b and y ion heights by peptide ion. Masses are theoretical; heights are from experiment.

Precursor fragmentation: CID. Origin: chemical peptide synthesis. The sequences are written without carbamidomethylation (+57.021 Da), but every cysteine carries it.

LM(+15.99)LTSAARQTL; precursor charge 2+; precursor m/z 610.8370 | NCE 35
233.150 8 y2
261.127 37 b2
361.208 5 y3
373.711 4 y7^2+
374.211 23 b3
424.235 1 y8^2+
430.737 5 b8^2+
475.258 18 b4
480.777 13 y9^2+
494.766 14 b9^2+
517.309 31 y4
545.290 84 b10^2+
554.295 23 y10^2+
562.291 11 b5
588.346 40 y5
633.328 9 b6
659.383 28 y6
704.365 9 b7
746.416 61 y7
847.463 63 y8
860.466 21 b8
960.547 100 y9
988.524 20 b9
1089.572 2 b10
1107.583 2 y10

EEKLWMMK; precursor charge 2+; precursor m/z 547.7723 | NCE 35
259.092 6 b2
278.153 20 y2
343.679 2 b5^2+
387.187 6 b3
409.194 44 y3
418.730 61 y6^2+
474.720 51 b7^2+
483.251 96 y7^2+
500.271 17 b4
595.273 100 y4
686.351 10 b5
708.357 68 y5
817.391 7 b6
836.452 32 y6
948.432 26 b7
965.495 6 y7

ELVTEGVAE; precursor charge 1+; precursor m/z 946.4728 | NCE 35
342.202 2 b3
443.250 2 b4
504.230 10 y5
572.293 10 b5
605.278 22 y6
629.314 18 b6
704.346 5 y7
728.383 100 b7
799.420 82 b8